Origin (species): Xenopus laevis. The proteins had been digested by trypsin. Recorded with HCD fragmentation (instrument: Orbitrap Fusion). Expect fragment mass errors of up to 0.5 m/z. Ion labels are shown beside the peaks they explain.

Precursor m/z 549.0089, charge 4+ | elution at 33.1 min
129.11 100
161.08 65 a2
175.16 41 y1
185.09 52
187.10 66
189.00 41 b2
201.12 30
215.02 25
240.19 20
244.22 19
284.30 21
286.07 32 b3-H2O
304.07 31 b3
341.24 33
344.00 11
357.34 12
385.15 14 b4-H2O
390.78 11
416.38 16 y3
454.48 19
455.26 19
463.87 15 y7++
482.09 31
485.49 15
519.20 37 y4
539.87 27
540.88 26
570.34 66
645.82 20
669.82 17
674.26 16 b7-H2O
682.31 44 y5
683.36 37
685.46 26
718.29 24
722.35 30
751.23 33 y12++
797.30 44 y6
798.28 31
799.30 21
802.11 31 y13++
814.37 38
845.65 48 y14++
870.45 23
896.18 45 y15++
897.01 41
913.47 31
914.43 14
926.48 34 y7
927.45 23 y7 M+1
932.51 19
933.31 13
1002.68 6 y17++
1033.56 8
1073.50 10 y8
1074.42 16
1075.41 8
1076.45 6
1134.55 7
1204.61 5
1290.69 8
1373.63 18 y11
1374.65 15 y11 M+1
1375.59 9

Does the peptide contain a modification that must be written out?
The answer is no.

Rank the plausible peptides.
TSDVTSTKGNEFEDYCLKR
Assignment confidence: very high, 99%